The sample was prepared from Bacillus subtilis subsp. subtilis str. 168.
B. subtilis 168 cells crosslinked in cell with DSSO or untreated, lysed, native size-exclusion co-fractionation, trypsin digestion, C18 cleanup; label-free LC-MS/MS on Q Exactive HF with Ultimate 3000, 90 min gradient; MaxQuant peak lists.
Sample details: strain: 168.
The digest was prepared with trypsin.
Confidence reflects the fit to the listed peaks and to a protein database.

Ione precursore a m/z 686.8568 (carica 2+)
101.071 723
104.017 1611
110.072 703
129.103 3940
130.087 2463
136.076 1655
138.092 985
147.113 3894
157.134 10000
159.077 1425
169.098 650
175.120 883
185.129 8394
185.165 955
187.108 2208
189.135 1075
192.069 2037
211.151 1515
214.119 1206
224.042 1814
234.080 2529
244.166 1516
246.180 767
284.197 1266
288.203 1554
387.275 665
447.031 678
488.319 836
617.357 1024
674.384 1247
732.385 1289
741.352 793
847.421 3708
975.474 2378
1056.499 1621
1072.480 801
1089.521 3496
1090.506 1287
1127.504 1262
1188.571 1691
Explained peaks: 189.135 y1 +R(me); 288.203 y2 +V; 387.275 y3 +V; 488.319 y4 +T; 617.357 y5 +E; 732.385 y6 +D; 847.421 y7 +D; 975.474 y8 +Q; 1089.521 y9 +N; 1188.571 y10 +V; 185.129 b2 +AI; 284.197 b3 +V; 1072.480 y9-NH3; 157.134 a2; 214.119 internal VN; 101.071 immonium Q
Match: AIVNQDDETVVR(me) [fairly confident]
Mods: methylation on R12
Precursor error: -0.3 ppm
Bonds covered: 10 of 11
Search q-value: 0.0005
Source protein: UDP-N-acetylmuramoylalanine--D-glutamate ligase (murD, Q03522)
Taxon: Bacillus subtilis
Precursor neutral mass: 1371.699 Da